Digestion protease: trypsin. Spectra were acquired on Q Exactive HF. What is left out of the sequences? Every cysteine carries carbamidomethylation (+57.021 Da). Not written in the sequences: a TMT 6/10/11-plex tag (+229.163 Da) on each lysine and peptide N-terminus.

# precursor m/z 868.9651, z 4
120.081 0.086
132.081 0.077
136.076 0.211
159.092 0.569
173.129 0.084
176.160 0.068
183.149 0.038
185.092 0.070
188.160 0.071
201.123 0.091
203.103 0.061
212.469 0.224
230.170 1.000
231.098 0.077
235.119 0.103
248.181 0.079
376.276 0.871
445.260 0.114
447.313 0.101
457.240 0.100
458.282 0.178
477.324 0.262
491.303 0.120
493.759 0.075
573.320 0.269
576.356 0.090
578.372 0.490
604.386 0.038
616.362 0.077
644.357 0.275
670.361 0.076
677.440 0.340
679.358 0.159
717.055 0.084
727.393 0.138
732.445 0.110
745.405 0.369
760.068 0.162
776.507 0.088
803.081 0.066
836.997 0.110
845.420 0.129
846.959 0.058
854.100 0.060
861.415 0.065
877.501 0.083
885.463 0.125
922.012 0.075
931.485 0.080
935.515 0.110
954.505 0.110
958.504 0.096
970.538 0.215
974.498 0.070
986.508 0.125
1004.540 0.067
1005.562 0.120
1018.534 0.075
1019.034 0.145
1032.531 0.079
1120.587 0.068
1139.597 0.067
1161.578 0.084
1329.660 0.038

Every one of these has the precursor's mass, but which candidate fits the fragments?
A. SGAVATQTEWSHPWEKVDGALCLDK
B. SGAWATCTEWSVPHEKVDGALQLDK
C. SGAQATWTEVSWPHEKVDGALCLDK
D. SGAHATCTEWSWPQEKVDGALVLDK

Final answer: C, SGAQATWTEVSWPHEKVDGALCLDK. b and y ions matched to peaks: 7 for A, 5 for B, 15 for C and 4 for D.

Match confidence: highly likely
Identified fragments: 159.092 [imm(W)] | 230.170 [intact tag] | 376.276 [y1] | 445.260 [b3] | 491.303 [y2] | 573.320 [b4] | 604.386 [y3] | 616.362 [a5] | 644.357 [b5] | 727.393 [b6-H2O] | 745.405 [b6] | 877.501 [y5] | 922.012 [y12²⁺] | 931.485 [b7] | 935.515 [internal PHEKVD] | 970.538 [y13²⁺] | 1004.540 [a8] | 1005.562 [y7] | 1032.531 [b8] | 1120.587 [y8] | 1161.578 [b9] | 1329.660 [b11-H2O]
Another precursor seems to contribute: NREELDKYWSQQIEESTTVVTTK (4+, m/z 868.72): 477.324 [y2] | 578.372 [y3] | 677.440 [y4] | 776.507 [y5] | 986.508 [b6]